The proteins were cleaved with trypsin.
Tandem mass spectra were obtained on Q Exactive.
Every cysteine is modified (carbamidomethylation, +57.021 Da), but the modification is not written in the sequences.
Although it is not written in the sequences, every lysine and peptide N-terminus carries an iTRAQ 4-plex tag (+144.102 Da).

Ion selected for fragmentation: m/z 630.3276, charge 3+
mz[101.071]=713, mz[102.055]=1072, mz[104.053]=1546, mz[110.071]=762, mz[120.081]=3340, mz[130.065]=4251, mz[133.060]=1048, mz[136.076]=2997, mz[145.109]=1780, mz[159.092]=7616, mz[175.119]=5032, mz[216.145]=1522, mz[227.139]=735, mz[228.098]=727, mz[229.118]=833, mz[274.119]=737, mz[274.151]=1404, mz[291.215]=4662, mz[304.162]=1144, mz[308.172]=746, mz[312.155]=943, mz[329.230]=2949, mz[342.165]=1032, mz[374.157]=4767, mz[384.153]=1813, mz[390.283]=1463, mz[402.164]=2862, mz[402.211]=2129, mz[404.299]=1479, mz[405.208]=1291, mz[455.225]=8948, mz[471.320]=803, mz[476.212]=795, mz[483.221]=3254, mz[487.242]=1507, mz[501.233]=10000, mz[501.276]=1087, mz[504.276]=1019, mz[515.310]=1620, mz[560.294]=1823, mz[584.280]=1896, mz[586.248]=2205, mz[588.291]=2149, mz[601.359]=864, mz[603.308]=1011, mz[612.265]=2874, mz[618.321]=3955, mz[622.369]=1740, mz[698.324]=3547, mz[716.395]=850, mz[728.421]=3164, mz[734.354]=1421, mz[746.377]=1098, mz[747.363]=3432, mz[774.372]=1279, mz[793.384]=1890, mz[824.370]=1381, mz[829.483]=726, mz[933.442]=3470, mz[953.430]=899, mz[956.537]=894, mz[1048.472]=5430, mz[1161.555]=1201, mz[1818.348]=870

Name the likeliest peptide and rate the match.
  AIWNVIN(deam)WENVTER [99%]

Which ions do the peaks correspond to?
imm(E): 102.06
whole tag: 145.11
imm(W): 159.09
y1: 175.12
b1: 216.15
y2: 304.16
b2: 329.23
y3: 405.21
y4: 504.28
b3: 515.31
y5: 618.32
b5: 728.42
y6: 747.36
y7: 933.44
b7: 956.54
y8: 1048.47
y9: 1161.56

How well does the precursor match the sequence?
Since the calculated m/z is 630.3273, the error works out to +0.5 ppm.

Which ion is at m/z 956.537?
That's b7 at m/z 956.537, in other words the first 7 residues (AIWNVIN), charge 1+.

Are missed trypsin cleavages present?
It has none.